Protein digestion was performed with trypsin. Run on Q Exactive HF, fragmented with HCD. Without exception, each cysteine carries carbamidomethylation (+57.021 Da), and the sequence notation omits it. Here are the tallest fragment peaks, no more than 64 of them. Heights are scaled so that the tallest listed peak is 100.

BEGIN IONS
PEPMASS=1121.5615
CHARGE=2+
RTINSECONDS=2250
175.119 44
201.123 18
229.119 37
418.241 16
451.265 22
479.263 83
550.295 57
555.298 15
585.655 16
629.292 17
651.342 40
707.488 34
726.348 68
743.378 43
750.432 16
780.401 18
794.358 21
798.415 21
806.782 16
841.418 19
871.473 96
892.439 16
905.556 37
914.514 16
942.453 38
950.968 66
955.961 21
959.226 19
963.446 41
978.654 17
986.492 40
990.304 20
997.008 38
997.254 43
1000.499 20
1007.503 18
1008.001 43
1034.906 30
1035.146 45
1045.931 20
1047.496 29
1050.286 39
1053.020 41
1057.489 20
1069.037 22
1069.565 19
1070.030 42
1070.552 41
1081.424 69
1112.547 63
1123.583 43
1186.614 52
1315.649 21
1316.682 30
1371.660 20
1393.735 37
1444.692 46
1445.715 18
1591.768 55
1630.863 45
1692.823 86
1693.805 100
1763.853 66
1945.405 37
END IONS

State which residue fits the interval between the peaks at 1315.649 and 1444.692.
The step is 129.043; glutamate (E) has residue mass 129.043 and matches it.

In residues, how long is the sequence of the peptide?
Residues: 20.

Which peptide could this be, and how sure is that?
DILHATFEESLDKTSHSVGR
Estimated probability: 99%

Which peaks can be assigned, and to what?
175.119 [y1]; 418.241 [y4]; 555.298 [y5]; 743.378 [y7]; 871.473 [y8]; 986.492 [y9]; 1186.614 [y11]; 1315.649 [y12]; 1444.692 [y13]; 1591.768 [y14]; 1692.823 [y15]; 1763.853 [y16]; 950.968 [y17++]; 1007.503 [y18++]; 229.119 [b2]; 479.263 [b4]; 550.295 [b5]; 651.342 [b6]; 798.415 [b7]; 1371.660 [b12]; 726.348 [y7-NH3]; 942.453 [y17-NH3++]; 780.401 [b7-H2O]; 201.123 [a2]; 451.265 [a4]; 1112.547 [prec-H2O++]; 1008.001 [y18++ M+1]

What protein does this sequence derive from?
General transcription factor 3C polypeptide 1 (GTF3C1, Q12789), residues 1299 to 1318.

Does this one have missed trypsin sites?
Yes; the enzyme missed 1, after K13.

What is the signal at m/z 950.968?
m/z 950.968 is labelled y17++, which refers to the last 17 residues (HATFEESLDKTSHSVGR), charge 2+.